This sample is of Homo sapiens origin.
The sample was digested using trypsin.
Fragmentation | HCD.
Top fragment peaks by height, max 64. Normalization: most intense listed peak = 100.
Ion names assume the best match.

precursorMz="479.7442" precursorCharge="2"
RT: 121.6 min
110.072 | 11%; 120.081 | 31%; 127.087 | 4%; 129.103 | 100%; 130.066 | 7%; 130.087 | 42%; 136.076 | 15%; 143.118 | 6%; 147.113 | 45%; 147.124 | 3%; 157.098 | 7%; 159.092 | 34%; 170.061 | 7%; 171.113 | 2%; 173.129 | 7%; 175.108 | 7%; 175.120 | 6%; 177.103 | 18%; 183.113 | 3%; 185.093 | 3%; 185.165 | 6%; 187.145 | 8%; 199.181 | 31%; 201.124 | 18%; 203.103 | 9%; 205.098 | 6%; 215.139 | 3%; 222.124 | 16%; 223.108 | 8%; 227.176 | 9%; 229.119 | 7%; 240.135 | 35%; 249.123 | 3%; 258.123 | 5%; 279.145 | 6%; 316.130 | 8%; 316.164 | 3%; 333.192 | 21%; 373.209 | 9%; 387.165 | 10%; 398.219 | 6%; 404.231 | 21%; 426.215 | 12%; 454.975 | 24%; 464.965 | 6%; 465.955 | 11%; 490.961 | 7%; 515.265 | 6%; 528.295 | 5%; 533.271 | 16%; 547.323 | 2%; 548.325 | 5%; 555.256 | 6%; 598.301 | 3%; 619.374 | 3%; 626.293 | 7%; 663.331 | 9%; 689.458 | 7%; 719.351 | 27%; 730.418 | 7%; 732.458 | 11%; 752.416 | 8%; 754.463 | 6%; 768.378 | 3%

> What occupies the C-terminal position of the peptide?
Lysine, K.

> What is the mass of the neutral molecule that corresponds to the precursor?
957.474 Da; that is (m/z − 1.00728) times 2.

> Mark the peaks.
- 129.103: y1-H2O
- 130.087: y1-NH3
- 147.113: y1
- 159.092: Imm-W
- 222.124: b2-H2O
- 223.108: b2-NH3
- 240.135: b2
- 316.164: y2-NH3
- 333.192: y2
- 387.165: int WEA
- 398.219: a3
- 404.231: y3
- 426.215: b3
- 515.265: y4-H2O
- 533.271: y4
- 555.256: b4
- 598.301: a5
- 626.293: b5
- 719.351: y5

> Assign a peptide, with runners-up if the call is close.
[Gln->pyro-Glu]-QKWEAWK [99%]

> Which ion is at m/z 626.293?
m/z 626.293 is identified as b5, representing the first 5 residues (QKWEA), charge 1+.

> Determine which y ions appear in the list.
y1, y2, y3, y4 and y5.

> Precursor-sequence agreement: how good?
+3.1 ppm, based on a calculated m/z of 479.7427.